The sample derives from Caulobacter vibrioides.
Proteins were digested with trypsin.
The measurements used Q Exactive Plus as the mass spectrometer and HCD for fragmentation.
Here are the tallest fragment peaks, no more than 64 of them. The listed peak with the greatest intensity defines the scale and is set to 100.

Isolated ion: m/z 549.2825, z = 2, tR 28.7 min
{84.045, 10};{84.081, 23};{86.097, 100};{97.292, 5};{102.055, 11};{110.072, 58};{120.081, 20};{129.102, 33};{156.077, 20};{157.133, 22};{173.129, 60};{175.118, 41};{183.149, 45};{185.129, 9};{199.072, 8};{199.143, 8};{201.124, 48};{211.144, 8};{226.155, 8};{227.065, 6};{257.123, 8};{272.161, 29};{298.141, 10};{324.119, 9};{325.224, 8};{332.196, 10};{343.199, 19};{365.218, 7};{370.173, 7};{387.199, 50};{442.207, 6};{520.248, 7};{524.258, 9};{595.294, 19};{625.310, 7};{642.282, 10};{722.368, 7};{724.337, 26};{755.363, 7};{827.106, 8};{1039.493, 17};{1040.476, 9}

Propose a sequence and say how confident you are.
* SLAALAEANTH	99%

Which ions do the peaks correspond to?
156.077: y1, 257.123: y2, 442.207: y4, 642.282: y6, 755.363: y7, 201.124: b2, 272.161: b3, 343.199: b4, 173.129: a2, 157.133: int LA-CO, 185.129: int LA, 84.045: imm. E-H2O, 86.097: imm. L/I, 102.055: imm. E, 110.072: imm. H